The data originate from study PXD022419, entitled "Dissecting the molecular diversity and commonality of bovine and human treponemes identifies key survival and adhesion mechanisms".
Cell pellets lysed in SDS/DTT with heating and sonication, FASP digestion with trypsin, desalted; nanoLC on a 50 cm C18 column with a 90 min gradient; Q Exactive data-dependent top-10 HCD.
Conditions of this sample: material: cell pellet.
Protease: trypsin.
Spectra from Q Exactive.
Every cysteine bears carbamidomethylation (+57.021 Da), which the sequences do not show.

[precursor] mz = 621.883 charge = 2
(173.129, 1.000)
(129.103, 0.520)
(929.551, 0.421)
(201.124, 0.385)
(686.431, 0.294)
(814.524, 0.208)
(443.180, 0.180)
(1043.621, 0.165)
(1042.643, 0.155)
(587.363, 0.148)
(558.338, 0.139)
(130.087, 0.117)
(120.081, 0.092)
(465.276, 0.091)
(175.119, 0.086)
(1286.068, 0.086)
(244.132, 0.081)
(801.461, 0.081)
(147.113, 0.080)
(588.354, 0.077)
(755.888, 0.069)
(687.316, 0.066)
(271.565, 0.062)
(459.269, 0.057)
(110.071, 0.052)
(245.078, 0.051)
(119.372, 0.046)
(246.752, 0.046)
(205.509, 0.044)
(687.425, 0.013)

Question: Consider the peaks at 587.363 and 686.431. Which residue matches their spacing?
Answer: Observed difference: 99.068. Matching residue: valine (V). Residue mass: 99.068.

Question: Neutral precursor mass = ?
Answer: A neutral mass of 1241.751 Da follows from (m/z − 1.00728) × 2.

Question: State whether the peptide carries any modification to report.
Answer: No reportable modification.

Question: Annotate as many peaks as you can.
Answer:
- 129.103: y1-H2O
- 130.087: y1-NH3
- 147.113: y1
- 173.129: a2
- 201.124: b2
- 244.132: DK internal
- 465.276: y8++
- 587.363: y5
- 686.431: y6
- 814.524: y7
- 929.551: y8
- 1042.643: y9

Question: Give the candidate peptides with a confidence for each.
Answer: SIIDKVNAVRK - 99%

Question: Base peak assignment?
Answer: The m/z 173.129 peak is a2, meaning the first 2 residues (SI), charge 1+, minus CO.

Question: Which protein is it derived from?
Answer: BMP family ABC transporter substrate-binding protein (FUT82_05920, A0AAE6IST1, Treponema phagedenis), residues 335 to 345; number of other genes with the same peptide: 1.